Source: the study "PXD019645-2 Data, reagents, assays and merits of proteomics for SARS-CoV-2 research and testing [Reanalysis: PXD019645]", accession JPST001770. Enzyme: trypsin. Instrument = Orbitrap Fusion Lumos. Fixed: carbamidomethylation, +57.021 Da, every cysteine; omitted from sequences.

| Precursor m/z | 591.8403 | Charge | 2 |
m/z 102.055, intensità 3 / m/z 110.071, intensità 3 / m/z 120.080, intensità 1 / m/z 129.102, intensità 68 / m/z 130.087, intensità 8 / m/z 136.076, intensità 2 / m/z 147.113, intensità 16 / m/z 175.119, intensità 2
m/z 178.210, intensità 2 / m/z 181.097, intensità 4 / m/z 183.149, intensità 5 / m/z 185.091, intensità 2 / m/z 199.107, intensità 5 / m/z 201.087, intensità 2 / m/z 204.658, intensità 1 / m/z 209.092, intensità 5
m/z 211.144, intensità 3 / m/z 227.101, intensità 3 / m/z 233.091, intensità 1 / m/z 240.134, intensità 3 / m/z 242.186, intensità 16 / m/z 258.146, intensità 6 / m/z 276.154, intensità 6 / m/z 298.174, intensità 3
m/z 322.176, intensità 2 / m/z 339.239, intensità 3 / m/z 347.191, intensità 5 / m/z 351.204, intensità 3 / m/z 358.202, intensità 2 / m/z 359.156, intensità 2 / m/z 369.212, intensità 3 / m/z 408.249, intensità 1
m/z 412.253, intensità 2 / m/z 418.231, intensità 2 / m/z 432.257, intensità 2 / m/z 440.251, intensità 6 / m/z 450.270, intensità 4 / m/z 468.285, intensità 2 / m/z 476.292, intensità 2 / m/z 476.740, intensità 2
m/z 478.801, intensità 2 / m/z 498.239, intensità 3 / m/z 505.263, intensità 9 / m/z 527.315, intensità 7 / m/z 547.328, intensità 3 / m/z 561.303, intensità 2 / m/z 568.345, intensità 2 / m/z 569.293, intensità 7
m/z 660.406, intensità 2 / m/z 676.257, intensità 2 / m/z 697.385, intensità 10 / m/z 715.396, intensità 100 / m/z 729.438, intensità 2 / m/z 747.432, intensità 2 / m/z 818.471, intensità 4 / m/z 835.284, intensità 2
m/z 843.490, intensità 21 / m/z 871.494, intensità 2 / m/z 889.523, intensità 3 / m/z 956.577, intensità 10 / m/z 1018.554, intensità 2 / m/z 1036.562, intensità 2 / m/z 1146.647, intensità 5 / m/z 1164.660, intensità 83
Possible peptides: {"EPLKPLSAAEK": "firm, 99%"}
Molecular formula: C53H91N13O17 | Theoretical neutral mass: 1181.6656 Da | Bond coverage: 9 of 10 | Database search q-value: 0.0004 | Measured neutral mass: 1181.666 Da | Residues the ladder does not order: P5-L6
Peak identities:
- a1, 102.06
- y1-H2O, 129.10
- y1-NH3, 130.09
- y1, 147.11
- PL-CO internal, 183.15
- a2, 199.11
- AE internal, 201.09
- b2-H2O, 209.09
- PL internal, 211.14
- b2, 227.10
- LK internal, 242.19
- y2-H2O, 258.15
- y2, 276.15
- PLS internal, 298.17
- b3-H2O, 322.18
- PLK internal, 339.24
- y3, 347.19
- y7²⁺, 358.20
- SAAE internal, 359.16
- PLSA internal, 369.21
- y4, 418.23
- PLSAA internal, 440.25
- b4-H2O, 450.27
- b4, 468.29
- y9²⁺, 478.80
- y5, 505.26
- y10²⁺, 527.32
- b5-H2O, 547.33
- PLSAAE internal, 569.29
- b6-H2O, 660.41
- y7-H2O, 697.39
- y7, 715.40
- b7-H2O, 747.43
- b8-H2O, 818.47
- y8, 843.49
- b9-H2O, 889.52
- y9, 956.58
- b10-H2O, 1018.55
- b10, 1036.56